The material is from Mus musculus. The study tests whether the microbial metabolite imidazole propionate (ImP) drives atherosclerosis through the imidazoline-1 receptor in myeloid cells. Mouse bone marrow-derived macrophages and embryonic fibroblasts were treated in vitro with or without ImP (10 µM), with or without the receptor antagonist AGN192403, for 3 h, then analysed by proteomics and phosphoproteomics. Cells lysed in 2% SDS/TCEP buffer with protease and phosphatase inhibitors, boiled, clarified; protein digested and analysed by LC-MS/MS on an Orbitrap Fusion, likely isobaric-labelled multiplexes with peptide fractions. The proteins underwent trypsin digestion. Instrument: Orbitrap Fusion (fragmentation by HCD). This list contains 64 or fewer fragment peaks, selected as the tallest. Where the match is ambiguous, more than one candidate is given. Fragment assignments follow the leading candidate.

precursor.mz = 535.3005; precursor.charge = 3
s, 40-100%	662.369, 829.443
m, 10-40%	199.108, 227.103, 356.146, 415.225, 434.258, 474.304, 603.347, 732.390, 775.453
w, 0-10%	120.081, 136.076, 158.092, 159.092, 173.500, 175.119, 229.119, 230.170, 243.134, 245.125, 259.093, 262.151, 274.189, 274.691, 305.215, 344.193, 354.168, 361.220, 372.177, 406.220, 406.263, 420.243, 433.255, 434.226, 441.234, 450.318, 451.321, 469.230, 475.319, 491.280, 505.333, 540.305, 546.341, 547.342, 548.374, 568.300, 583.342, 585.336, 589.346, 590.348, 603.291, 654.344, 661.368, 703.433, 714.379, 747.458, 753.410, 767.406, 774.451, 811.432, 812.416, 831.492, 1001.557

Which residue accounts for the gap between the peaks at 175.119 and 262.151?
The two peaks differ by 87.032; this matches serine (S), residue mass 87.032.

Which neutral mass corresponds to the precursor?
Applying (m/z − 1.00728) × 3 yields 1602.880 Da.

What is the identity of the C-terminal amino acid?
Arginine (R).

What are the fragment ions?
175.119 y1; 262.151 y2; 361.220 y3; 474.304 y4; 603.347 y5; 732.390 y6; 829.443 y7; 415.225 y7(2+); 434.258 b1; 547.342 b2; 662.369 b3; 775.453 b4; 1001.557 b6; 158.092 y1-17; 245.125 y2-17; 344.193 y3-17; 585.336 y5-18; 714.379 y6-18; 811.432 y7-18; 812.416 y7-17; 406.220 y7-18(2+); 406.263 a1; 747.458 a4; 199.108 internal-PE-28; 227.103 internal-PE; 229.119 internal-LD; 243.134 internal-EL; 259.093 internal-EE; 354.168 internal-EEL-18; 356.146 internal-PEE; 372.177 internal-EEL; 469.230 internal-LPEE; 568.300 internal-PEELV; 305.215 tag ion

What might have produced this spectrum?
1. (+304.21)-ELDLPEELVSR (confidence 99%)

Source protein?
GMP synthase [glutamine-hydrolyzing] (Gmps, Q3THK7), residues 425 to 435.

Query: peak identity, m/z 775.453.
That's b4 at m/z 775.453, in other words the first 4 residues (ELDL), charge 1+.